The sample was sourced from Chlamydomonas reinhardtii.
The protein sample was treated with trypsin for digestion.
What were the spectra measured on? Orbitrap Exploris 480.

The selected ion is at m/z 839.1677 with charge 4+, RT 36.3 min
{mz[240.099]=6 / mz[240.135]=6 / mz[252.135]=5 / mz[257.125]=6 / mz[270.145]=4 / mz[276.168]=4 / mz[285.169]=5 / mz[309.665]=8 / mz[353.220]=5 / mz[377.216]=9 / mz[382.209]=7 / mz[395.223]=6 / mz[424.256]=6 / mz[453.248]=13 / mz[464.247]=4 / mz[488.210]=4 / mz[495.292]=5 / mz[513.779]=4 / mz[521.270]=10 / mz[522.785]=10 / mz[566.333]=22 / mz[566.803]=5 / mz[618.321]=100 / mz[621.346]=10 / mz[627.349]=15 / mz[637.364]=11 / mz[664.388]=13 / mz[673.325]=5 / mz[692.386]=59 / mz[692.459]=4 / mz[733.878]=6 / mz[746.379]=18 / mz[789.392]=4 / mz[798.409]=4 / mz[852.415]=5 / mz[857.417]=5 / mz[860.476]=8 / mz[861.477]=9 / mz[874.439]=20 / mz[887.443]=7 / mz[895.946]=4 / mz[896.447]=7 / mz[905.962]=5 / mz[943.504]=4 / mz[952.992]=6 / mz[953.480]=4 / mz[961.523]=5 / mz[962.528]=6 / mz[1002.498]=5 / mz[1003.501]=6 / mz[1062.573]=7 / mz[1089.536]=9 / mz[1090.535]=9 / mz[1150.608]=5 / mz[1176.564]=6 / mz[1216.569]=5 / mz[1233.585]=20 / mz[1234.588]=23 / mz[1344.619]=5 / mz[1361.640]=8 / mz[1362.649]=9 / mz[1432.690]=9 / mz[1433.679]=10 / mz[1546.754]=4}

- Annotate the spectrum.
  276.168 -> y2; 377.216 -> y3; 464.247 -> y4; 521.270 -> y5; 618.321 -> y6; 309.665 -> y6^2; 746.379 -> y7; 874.439 -> y8; 1002.498 -> y9; 1089.536 -> y10; 1176.564 -> y11; 1233.585 -> y12; 1361.640 -> y13; 1432.690 -> y14; 285.169 -> b3; 621.346 -> b7; 692.386 -> b8; 395.223 -> b9^2; 860.476 -> b10; 961.523 -> b11; 1062.573 -> b12; 252.135 -> y5-H2O^2; 857.417 -> y8-NH3; 1216.569 -> y12-NH3; 1344.619 -> y13-NH3; 522.785 -> b12-H2O^2; 895.946 -> b21-H2O^2; 664.388 -> a8; 240.135 -> internal APA; 257.125 -> internal QQ; 270.145 -> internal PAT; 861.477 -> b10 M+1; 896.447 -> b21-H2O^2 M+1; 962.528 -> b11 M+1; 1003.501 -> y9 M+1; 1090.535 -> y10 M+1; 1234.588 -> y12 M+1; 1362.649 -> y13 M+1

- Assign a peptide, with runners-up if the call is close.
  AGRPAPAAPATTSTNTGASGALAQGSSQQQPGSTTR (firm)

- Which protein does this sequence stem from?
  Uncharacterized protein (CHLRE_06g254500v5, A0A2K3DM99), residues 137 to 172.

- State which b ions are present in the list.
  b3, b7, b8, b9, b10, b11 and b12.

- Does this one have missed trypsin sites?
  Zero.

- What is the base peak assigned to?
  m/z 618.321 is due to y6, that is, the last 6 residues (PGSTTR), charge 1+.